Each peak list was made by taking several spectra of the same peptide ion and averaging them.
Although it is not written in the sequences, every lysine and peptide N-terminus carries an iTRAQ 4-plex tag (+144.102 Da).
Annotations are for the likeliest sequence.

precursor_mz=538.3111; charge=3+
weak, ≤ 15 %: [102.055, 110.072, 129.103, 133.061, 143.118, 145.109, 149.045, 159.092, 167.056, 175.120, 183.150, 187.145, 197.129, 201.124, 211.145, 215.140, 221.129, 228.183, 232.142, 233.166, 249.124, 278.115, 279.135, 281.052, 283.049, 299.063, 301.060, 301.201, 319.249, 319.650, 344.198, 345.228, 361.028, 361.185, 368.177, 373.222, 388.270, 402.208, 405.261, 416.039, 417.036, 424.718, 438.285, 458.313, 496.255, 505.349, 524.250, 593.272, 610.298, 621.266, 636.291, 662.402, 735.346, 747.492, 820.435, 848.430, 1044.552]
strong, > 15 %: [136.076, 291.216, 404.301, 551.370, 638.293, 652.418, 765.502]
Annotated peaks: 102.055 imm(E) | 136.076 imm(Y) | 145.109 whole tag | 183.150 PL-CO internal | 187.145 LT-CO internal | 197.129 LT-H2O internal | 211.145 PL internal | 215.140 LT internal | 221.129 TF-CO internal | 232.142 b1 | 249.124 TF internal | 278.115 YN internal | 291.216 y1 | 361.185 b2 | 404.301 y2 | 496.255 a3 | 524.250 b3 | 551.370 y3 | 610.298 a4 | 621.266 b4-NH3 | 638.293 b4 | 652.418 y4 | 735.346 b5 | 747.492 y5-H2O | 765.502 y5 | 820.435 a6 | 848.430 b6 | 1044.552 b8-H2O
Putative peptide: SEYNPLLTFLK
How sure: secure
PTMs: only the fixed ones; Formula: C71[13C]6H121N15[15N]2O20; Share of listed intensity explained: 73%; Backbone bonds with an ion: 10 of 10; Residues the ladder does not order: none

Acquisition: The sample was prepared from Plasmodium falciparum. Method used for fragmentation: HCD.